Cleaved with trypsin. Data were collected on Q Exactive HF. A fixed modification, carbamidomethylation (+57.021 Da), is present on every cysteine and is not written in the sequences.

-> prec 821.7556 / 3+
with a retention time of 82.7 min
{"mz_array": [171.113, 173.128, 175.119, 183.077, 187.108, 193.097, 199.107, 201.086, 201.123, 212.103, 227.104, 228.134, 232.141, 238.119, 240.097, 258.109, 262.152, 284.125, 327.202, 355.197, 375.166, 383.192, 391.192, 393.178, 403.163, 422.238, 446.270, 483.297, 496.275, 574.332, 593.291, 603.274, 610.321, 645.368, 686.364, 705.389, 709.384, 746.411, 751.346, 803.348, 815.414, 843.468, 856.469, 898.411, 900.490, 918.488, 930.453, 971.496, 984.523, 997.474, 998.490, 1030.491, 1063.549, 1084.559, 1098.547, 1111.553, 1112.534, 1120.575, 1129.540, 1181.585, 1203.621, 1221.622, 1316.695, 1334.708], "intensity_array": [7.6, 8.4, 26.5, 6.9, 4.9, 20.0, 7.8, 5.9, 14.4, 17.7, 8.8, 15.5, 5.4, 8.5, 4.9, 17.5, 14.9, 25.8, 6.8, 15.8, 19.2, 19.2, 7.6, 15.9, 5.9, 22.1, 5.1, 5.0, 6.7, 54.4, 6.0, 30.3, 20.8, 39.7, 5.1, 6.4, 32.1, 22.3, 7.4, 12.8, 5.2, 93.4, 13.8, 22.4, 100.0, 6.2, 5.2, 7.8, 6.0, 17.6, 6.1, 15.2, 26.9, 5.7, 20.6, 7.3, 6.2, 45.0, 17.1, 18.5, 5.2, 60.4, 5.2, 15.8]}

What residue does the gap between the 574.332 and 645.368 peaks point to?
The separation is 71.036, consistent with alanine (A) at residue mass 71.037.

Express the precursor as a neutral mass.
2462.245 Da. Working: subtract the proton mass 1.00728 from the m/z, then multiply by 3.

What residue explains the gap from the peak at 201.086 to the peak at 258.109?
That is a gap of 57.023, so it matches glycine (G) (residue mass 57.021).

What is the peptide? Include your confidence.
EAGYPEGVLNVITGYGPTAGAAISR
Chance of being right: 0.99

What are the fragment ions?
171.113 -> internal-PT-CO, 173.128 -> internal-IS-CO, 175.119 -> y1, 183.077 -> b2-H2O, 199.107 -> internal-PT, 201.086 -> b2, 201.123 -> internal-IS, 227.104 -> internal-PE, 228.134 -> internal-LN, 240.097 -> b3-H2O, 258.109 -> b3, 262.152 -> y2, 284.125 -> internal-PEG, 327.202 -> internal-VLN, 375.166 -> internal-GYGP, 383.192 -> internal-PEGV, 403.163 -> b4-H2O, 422.238 -> y9(2+), 446.270 -> y4, 496.275 -> internal-PEGVL, 574.332 -> y6, 610.321 -> internal-PEGVLN, 645.368 -> y7, 746.411 -> y8, 803.348 -> b8, 843.468 -> y9, 900.490 -> y10, 1030.491 -> b10, 1063.549 -> y11, 1111.553 -> b11-H2O, 1112.534 -> b11-NH3, 1120.575 -> y12, 1129.540 -> b11, 1203.621 -> y13-H2O, 1221.622 -> y13, 1316.695 -> y14-H2O, 1334.708 -> y14

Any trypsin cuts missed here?
Zero missed sites.

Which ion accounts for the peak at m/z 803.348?
The peak at m/z 803.348 is b8: the first 8 residues (EAGYPEGV), charge 1+.

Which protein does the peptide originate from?
aldehyde dehydrogenase (NAD(+)) (DPMN_103504, A0A9D4HA63), residues 230 to 254.